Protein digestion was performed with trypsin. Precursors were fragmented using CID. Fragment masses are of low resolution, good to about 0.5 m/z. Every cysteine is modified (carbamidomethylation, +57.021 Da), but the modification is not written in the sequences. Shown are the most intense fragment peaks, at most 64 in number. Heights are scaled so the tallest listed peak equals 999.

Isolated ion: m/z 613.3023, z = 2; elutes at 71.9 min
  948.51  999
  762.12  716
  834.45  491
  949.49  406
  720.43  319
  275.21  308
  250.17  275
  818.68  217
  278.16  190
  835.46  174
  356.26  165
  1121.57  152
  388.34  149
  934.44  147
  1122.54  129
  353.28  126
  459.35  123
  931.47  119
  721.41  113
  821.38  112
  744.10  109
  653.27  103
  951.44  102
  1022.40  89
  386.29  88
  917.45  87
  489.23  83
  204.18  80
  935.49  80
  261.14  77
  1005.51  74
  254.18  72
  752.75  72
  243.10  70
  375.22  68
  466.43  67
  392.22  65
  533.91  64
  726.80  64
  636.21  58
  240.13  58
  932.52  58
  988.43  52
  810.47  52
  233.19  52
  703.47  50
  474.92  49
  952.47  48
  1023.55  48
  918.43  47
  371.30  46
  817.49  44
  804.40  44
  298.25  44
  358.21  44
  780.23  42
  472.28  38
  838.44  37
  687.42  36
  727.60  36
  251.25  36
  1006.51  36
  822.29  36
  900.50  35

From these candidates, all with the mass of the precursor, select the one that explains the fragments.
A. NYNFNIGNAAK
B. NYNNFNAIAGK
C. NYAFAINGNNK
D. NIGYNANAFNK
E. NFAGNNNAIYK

B.

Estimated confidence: 0.99
Fragment matches: 204.18: y2, 275.21: y3, 388.34: y4, 459.35: y5, 720.43: y7, 834.45: y8, 948.51: y9, 474.92: y9^2, 278.16: b2, 392.22: b3, 653.27: b5, 838.44: b7, 951.44: b8, 1022.40: b9, 371.30: y4-NH3, 703.47: y7-NH3, 817.49: y8-NH3, 931.47: y9-NH3, 261.14: b2-NH3, 375.22: b3-NH3, 489.23: b4-NH3, 636.21: b5-NH3, 821.38: b7-NH3, 934.44: b8-NH3, 1005.51: b9-NH3, 250.17: a2, 810.47: a7, 721.41: y7 iso1, 822.29: b7-NH3 iso1, 835.46: y8 iso1, 932.52: y9-NH3 iso1, 935.49: b8-NH3 iso1, 949.49: y9 iso1, 952.47: b8 iso1, 1006.51: b9-NH3 iso1, 1023.55: b9 iso1